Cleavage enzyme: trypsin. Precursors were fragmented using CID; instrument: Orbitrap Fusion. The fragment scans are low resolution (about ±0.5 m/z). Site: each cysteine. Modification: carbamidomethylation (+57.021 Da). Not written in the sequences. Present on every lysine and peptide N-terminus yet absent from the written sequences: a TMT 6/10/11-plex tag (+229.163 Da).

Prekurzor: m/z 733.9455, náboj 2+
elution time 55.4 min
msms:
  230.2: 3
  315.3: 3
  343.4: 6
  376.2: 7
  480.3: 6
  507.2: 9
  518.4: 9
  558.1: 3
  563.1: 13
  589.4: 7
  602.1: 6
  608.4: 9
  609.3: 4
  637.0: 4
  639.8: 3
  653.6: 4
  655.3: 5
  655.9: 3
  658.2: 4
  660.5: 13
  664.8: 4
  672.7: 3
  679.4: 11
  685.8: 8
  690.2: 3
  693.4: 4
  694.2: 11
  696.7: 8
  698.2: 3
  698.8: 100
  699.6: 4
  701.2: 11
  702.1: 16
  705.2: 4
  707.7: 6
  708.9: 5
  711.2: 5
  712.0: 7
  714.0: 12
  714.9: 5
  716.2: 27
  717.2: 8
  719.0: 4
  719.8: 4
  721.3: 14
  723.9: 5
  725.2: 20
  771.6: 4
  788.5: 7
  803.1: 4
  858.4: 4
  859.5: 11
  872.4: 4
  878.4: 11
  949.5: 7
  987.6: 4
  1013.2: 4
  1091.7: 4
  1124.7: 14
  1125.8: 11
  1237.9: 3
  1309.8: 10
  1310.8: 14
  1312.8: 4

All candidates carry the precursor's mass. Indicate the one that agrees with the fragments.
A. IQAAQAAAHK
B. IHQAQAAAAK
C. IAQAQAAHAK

IHQAQAAAAK (B).

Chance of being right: 99%
Annotation: a1 = 315.3 | y1 = 376.2 | b2 = 480.3 | y3 = 518.4 | y9 2+ = 563.1 | y4 = 589.4 | b3 = 608.4 | b3 isotope = 609.3 | y5 = 660.5 | b4 = 679.4 | precursor-H2O 2+ = 725.2 | y6 = 788.5 | y7 = 859.5 | b6 = 878.4 | b7 = 949.5 | y8 = 987.6 | b9 = 1091.7 | y9 = 1124.7 | y9 isotope = 1125.8